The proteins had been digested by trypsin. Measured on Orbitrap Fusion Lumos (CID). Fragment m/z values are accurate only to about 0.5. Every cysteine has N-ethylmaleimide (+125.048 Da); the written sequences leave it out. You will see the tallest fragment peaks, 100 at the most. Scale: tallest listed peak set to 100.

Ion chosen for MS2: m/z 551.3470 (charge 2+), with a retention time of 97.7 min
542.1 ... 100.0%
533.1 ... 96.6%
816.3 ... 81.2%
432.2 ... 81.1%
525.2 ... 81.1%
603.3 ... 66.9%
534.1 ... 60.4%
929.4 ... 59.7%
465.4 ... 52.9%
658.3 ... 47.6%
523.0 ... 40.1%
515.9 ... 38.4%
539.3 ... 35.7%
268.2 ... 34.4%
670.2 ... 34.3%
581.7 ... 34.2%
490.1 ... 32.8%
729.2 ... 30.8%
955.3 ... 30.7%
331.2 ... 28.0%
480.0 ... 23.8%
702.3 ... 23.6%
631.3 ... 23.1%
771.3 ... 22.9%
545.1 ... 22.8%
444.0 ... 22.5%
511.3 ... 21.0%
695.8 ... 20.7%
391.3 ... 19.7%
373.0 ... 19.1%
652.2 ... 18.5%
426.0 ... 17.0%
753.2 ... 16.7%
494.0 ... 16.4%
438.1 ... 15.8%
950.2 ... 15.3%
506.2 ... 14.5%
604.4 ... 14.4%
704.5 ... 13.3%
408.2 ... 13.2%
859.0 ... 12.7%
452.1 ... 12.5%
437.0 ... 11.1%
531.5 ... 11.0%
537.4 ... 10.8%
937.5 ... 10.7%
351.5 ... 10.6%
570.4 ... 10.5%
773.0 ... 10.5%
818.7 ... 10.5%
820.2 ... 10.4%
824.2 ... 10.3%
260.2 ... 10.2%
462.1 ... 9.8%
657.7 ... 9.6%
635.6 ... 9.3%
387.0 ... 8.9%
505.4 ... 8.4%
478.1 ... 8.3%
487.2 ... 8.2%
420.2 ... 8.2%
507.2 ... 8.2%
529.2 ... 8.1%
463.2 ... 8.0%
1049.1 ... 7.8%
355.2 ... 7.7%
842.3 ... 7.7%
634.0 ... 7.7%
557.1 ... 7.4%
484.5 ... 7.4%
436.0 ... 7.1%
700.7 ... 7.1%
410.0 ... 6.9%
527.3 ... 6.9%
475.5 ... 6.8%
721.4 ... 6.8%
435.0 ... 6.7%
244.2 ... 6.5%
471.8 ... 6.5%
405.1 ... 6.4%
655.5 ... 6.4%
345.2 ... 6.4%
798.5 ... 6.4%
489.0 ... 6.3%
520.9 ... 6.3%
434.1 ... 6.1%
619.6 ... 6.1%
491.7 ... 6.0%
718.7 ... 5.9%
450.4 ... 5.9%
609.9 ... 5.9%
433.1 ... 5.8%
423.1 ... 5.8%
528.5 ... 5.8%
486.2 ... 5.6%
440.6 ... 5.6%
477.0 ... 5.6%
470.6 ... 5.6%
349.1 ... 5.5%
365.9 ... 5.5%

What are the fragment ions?
260.2 is y2, 331.2 is y3, 432.2 is y4, 545.1 is y5, 658.3 is y6, 729.2 is y7, 816.3 is y8, 929.4 is y9, 465.4 is y9 2+, 515.9 is y10 2+, 373.0 is b4, 444.0 is b5, 557.1 is b6, 670.2 is b7, 771.3 is b8, 842.3 is b9, 955.3 is b10, 527.3 is y5-H2O, 798.5 is y8-H2O, 426.0 is b5-H2O, 652.2 is b7-H2O, 753.2 is b8-H2O, 824.2 is b9-H2O, 937.5 is b10-H2O, 542.1 is p-H2O 2+, 433.1 is y4 isotope

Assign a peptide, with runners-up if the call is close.
ATLSALLTALK 99%

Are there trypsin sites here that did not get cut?
Zero missed sites.

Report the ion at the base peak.
m/z 542.1 is p-H2O 2+: the whole peptide after loss of water.

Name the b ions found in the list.
b4, b5, b6, b7, b8, b9 and b10.